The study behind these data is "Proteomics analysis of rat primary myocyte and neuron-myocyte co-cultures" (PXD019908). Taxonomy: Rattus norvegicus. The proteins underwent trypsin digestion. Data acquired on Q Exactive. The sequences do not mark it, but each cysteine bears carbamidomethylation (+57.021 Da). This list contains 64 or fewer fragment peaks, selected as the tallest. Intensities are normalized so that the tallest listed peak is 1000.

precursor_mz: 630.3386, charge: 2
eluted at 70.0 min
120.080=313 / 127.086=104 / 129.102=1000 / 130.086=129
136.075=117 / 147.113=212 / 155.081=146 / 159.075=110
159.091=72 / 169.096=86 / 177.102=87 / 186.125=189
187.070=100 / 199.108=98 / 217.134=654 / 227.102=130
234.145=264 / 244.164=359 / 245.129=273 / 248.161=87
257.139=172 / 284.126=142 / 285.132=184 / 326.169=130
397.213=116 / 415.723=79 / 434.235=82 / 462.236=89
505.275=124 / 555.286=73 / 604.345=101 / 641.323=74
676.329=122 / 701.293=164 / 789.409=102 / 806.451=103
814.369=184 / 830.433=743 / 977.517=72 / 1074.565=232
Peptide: GKPFPEVAWTK - confident, 99%
Modifications: none
Elemental formula: C61H90N14O15
Share of listed intensity explained: 48%
Bond coverage: 8 of 10
Measured neutral mass: 1258.663 Da
Stretches of unproven order: G1-K2, P5-E6
Identified fragments:
120.080,imm(F)
129.102,y1-H2O+
130.086,y1-NH3+
147.113,y1+
159.091,imm(W)
169.096,b2-NH3+
186.125,b2+
248.161,y2+
326.169,int PEV
415.723,y7++
434.235,y3+
505.275,y4+
604.345,y5+
830.433,y7+
977.517,y8+
1074.565,y9+